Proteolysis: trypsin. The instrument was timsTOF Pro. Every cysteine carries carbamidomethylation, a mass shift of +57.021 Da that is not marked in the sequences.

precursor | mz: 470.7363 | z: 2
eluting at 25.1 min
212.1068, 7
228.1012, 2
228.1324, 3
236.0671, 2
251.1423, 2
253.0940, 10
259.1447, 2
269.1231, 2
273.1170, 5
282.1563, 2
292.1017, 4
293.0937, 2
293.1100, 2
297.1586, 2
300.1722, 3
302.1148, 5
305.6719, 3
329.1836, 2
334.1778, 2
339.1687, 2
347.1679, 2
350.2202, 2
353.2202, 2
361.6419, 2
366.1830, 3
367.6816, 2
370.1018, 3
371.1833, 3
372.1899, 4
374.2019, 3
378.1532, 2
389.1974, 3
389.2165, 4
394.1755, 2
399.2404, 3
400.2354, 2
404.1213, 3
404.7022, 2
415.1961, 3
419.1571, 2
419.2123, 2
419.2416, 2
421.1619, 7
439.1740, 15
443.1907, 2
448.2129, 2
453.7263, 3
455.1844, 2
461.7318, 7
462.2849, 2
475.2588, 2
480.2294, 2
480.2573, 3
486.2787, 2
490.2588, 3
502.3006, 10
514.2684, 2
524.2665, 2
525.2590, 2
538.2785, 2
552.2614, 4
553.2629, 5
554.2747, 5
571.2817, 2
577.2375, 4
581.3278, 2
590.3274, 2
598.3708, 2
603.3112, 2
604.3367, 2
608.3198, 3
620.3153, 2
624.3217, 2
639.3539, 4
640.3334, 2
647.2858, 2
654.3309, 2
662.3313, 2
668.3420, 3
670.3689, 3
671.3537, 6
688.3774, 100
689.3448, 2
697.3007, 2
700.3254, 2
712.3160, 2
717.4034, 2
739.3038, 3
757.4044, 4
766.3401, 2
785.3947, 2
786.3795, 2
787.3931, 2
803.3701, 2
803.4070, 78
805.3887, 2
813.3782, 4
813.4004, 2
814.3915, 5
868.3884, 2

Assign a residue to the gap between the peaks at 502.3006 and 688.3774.
For a gap of 186.0768, the match is tryptophan (W), with residue mass 186.0793.

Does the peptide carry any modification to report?
None.

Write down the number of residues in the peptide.
The peptide is 7 residues long.

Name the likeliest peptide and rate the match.
1) HDWIVDR | 99%

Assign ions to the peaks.
389.2165 y3, 502.3006 y4, 688.3774 y5, 803.4070 y6, 253.0940 b2, 439.1740 b3, 552.2614 b4, 273.1170 y2-NH3, 372.1899 y3-NH3, 670.3689 y5-H2O, 671.3537 y5-NH3, 785.3947 y6-H2O, 786.3795 y6-NH3, 421.1619 b3-H2O, 524.2665 a4, 461.7318 prec-H2O^2, 300.1722 internal WI, 302.1148 internal DW, 399.2404 internal WIV, 415.1961 internal DWI, 514.2684 internal DWIV